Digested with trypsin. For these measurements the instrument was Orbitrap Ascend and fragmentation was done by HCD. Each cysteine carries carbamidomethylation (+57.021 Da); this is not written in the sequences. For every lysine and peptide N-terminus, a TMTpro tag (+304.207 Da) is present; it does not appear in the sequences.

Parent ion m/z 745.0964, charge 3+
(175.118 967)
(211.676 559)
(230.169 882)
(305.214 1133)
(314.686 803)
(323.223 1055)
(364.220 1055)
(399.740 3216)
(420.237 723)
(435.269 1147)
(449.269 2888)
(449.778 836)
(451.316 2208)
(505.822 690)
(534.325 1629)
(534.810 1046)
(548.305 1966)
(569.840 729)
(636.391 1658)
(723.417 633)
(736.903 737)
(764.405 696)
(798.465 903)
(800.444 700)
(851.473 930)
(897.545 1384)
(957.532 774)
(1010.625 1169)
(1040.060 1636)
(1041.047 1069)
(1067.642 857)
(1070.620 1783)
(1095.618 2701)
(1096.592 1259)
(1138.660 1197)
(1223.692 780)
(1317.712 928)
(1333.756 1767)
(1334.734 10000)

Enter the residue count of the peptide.
Residue count: 16.

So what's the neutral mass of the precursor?
Result 2232.267 Da; calc: (m/z − 1.00728) × 3.

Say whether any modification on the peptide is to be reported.
None.

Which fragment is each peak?
- 305.214: whole tag
- 314.686: b(3)²⁺
- 364.220: b(4)²⁺
- 399.740: b(5)²⁺
- 449.269: b(6)²⁺
- 451.316: y(1)
- 505.822: b(7)²⁺
- 534.325: b(8)²⁺
- 548.305: y(7)²⁺
- 569.840: b(9)²⁺
- 636.391: y(3)
- 798.465: b(5)
- 851.473: y(5)
- 897.545: b(6)
- 1010.625: b(7)
- 1067.642: b(8)
- 1095.618: y(7)
- 1138.660: b(9)
- 1223.692: y(9)

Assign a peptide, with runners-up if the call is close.
VHSVAVIGAPFSQGQK - 0.99

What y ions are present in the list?
y1, y3, y5, y7 and y9.

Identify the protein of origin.
Arginase-2, mitochondrial (ARG2, P78540, Homo sapiens), residues 23 to 38 (other genes whose proteins hold it: 1).

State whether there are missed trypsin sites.
Count: 0.